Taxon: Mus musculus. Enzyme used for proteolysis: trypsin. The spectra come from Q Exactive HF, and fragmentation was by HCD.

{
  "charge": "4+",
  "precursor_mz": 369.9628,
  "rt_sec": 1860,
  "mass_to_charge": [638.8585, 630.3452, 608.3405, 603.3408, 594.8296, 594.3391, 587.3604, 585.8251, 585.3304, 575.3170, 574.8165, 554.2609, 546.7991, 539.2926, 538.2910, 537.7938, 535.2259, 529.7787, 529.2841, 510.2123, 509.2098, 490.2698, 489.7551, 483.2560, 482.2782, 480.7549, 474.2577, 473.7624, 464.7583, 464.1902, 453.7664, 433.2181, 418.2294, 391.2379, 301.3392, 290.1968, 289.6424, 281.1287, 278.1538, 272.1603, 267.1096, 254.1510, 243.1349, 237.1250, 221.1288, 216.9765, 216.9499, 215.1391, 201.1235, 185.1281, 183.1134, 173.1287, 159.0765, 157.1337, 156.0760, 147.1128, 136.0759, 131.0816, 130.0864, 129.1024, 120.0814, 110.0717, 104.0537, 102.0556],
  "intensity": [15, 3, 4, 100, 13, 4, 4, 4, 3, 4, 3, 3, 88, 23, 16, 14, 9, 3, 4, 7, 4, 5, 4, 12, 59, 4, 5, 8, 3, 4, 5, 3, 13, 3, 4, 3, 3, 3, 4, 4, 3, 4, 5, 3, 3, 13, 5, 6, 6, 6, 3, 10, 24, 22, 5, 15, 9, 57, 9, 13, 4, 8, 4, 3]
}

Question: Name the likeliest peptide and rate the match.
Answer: ISALEGYRGQRVK (confidence 99%)

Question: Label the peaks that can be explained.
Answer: 102.0556 (imm. E) | 129.1024 (y1-18) | 130.0864 (y1-17) | 131.0816 (int(SA-28)) | 136.0759 (imm. Y) | 147.1128 (y1) | 157.1337 (int(AL-28)) | 159.0765 (int(SA)) | 173.1287 (a2) | 183.1134 (b2-18) | 185.1281 (int(AL)) | 201.1235 (b2) | 215.1391 (int(LE-28)) | 243.1349 (int(LE)) | 254.1510 (b3-18) | 272.1603 (b3) | 453.7664 (y7(2+)) | 473.7624 (y8-17(2+)) | 482.2782 (y8(2+)) | 537.7938 (y9-18(2+)) | 538.2910 (y9-17(2+)) | 546.7991 (y9(2+)) | 587.3604 (y5) | 594.3391 (y10-18(2+)) | 594.8296 (y10-17(2+)) | 603.3408 (y10(2+)) | 630.3452 (y11-17(2+)) | 638.8585 (y11(2+))